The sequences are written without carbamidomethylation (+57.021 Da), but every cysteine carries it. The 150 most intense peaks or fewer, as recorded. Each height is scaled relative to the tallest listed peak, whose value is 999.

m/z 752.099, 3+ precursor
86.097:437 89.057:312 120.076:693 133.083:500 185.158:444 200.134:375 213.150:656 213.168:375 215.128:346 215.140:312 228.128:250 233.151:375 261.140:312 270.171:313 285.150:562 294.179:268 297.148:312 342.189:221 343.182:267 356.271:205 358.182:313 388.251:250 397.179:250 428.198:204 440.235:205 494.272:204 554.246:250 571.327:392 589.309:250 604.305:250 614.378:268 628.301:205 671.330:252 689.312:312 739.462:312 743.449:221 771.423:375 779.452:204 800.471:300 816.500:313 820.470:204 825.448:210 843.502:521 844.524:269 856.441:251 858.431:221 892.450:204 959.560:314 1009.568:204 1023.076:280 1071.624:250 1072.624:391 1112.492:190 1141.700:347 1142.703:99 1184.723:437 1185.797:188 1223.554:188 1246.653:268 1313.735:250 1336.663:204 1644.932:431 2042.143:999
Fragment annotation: 86.10 imm. L/I; 779.45 y13^2; 843.50 y7; 1071.62 y9; 1184.72 y10; 1313.74 y11; 1644.93 y14; 2042.14 y18
Proposed sequence: LVGINISMLELLDNKLEIAR
Reliability: 0.90
Modified residues: none
Share of listed intensity explained: 18%
Bond coverage: 7 of 19
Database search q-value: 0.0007
From protein: Bifunctional NAD(P)H-hydrate repair enzyme Nnr (nnr, P56176)
Protein positions: 352-371
Neutral mass: 2253.275 Da
Order not fixed by the main ion series: L1-V2, G3-I6, M8-L9, L12-D13, N14-R20

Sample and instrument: The sample: organism: Helicobacter pylori. Protease: trypsin.